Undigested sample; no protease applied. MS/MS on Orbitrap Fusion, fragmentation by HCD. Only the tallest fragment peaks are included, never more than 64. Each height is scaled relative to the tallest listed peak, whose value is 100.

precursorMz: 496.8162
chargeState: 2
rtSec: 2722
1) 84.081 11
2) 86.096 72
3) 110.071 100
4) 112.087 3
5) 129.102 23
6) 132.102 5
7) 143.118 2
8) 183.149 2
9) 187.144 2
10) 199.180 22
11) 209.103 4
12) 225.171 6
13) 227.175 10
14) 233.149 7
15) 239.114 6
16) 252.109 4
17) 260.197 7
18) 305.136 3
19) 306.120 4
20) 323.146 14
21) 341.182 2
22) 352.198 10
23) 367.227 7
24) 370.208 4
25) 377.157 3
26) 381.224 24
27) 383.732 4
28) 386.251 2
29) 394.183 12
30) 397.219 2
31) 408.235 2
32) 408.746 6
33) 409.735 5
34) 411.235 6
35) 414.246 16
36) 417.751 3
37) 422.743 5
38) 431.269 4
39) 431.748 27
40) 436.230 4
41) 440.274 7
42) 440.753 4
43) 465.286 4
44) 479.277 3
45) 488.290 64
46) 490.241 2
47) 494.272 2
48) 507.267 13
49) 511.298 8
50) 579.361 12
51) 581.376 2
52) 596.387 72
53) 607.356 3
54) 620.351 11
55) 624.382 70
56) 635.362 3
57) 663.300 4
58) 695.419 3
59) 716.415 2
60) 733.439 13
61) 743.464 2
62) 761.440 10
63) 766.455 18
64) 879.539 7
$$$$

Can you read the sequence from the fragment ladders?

Precursor record: m/z 496.8162 | charge 2+ | neutral mass 991.618 Da.

y series, C-terminal end first, starting from the mass of water plus a proton (19.018):
y1 132.102: +113.084 = L/I
y2 260.197: +128.095 = K
y(n) 581.376: +321.179 = a gap (residues unknown)
y(n) 695.419: +114.043 = N
y(n) 766.455: +71.036 = A
y(n) 879.539: +113.084 = L/I
Difference between MH+ and the last y ion: 113.09 = L/I

b series read N-terminus first; origin at a proton (1.007):
b2 227.175: +226.168 = a mass that would fit L/I + L/I
b(n) 620.351: +393.176 = a gap (residues unknown)
b(n) 733.439: +113.088 = L/I
Last b -> MH+ - H2O (whole peptide): 241.18 = a gap that may be K + L/I (this step gives no order)

The complement of y 581.376 lies 208.09 from b 620.351: a gap that may be A + H (this step gives no order)

That gives LLAN[gap 208.09]LKL; these steps do not settle the rest. Any L could be I.

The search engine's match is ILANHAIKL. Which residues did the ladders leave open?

The gap of 208.09 is HA, calculated 208.096.
Peptide mass: 991.618 Da (calculated).

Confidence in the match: 0.99
Fragment matches: y1+ = 132.102, y2+ = 260.197, y5+ = 581.376, y6+ = 695.419, y7+ = 766.455, y7++ = 383.732, y8+ = 879.539, y8++ = 440.274, b2+ = 227.175, b6+ = 620.351, b7+ = 733.439, b8++ = 431.269, b7-NH3+ = 716.415, a2+ = 199.180, internal ANH = 323.146, internal ANHA = 394.183, internal LANH = 436.230, immonium K-NH3 = 84.081, immonium L/I = 86.096, immonium H = 110.071
Likely interfering peptide: RLSGPLHTL, charge 2, m/z 497.30; its peaks: y2+ = 233.149, y3+ = 370.208, b4+ = 414.246, b5+ = 511.298, b6+ = 624.382, b7+ = 761.440